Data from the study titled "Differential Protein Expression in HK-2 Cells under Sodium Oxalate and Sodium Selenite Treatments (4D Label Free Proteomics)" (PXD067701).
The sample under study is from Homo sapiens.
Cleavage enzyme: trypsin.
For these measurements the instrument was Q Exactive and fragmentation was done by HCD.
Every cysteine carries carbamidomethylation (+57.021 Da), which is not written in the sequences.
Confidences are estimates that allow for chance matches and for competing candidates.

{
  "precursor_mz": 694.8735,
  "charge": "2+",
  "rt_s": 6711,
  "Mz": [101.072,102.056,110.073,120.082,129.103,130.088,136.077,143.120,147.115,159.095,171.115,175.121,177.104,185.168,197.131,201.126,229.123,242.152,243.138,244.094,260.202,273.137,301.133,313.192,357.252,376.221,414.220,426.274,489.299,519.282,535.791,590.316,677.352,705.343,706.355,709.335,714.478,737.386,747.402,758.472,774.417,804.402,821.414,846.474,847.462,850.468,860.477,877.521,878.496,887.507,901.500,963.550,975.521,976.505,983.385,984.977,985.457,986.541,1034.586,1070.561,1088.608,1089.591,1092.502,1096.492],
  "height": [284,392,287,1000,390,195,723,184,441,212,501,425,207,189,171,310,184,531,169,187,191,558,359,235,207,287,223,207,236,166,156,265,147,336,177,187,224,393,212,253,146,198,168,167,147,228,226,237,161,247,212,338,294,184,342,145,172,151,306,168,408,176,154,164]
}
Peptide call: NWLEVEFNPLK
How sure: very high, 99%
Formula: C66H97N15O18 | Monoisotopic mass: 1387.7136 Da | Explained intensity: 32% | Cleavages seen: 7 of 10 | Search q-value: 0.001 | Observed mass: 1387.732 Da | Order not fixed by the main ion series: N1-W2, E6-N8
Peak labels:
  102.056 immonium E
  120.082 immonium F
  129.103 y(1)-H2O
  130.088 y(1)-NH3
  147.115 y(1)
  159.095 immonium W
  260.202 y(2)
  273.137 a(2)
  301.133 b(2)
  357.252 y(3)
  414.220 b(3)
  535.791 y(9)-H2O²⁺
  747.402 y(6)
  846.474 y(7)
  975.521 y(8)
  1088.608 y(9)